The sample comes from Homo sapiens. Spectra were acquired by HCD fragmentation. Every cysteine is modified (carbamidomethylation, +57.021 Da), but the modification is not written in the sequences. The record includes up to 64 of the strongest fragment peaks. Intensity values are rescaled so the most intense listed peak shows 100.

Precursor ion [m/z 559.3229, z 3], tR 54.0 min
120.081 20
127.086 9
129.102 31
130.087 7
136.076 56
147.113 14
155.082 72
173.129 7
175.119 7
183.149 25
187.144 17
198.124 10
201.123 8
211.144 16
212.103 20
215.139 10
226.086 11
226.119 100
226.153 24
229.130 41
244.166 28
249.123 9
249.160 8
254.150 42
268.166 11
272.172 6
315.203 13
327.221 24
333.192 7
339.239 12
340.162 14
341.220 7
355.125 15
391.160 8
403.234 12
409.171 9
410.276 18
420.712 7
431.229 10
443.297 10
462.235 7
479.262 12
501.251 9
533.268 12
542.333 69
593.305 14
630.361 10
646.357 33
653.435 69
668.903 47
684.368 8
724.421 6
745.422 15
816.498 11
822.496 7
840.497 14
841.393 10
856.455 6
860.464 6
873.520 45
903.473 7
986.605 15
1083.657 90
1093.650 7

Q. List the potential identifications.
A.
1) GGPQPGVPLGYPIKAPK (prob. 0.99)

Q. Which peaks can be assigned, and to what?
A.
127.086,GP-28 internal
129.102,y_1-18
130.087,y_1-17
136.076,imm Y
147.113,y_1
155.082,GP internal
183.149,PL-28 internal
198.124,PQ-28 internal
211.144,PL internal
212.103,b_3
226.119,PQ internal
226.153,y_2-18
244.166,y_2
254.150,PGV internal
268.166,PLG internal
315.203,y_3
327.221,y_6^2
339.239,PIK internal
340.162,b_4
410.276,PIKA internal
431.229,PLGY internal
443.297,y_4
479.262,PQPGV internal
542.333,y_10^2
593.305,b_7
653.435,y_6
668.903,y_13^2
724.421,y_14-17^2
816.498,y_7
860.464,b_10
873.520,y_8
986.605,y_9
1083.657,y_10

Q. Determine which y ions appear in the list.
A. y1, y2, y3, y4, y6, y7, y8, y9, y10 and y13.

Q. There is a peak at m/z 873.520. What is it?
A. For m/z 873.520, the assignment is y_8: the last 8 residues (GYPIKAPK), charge 1+.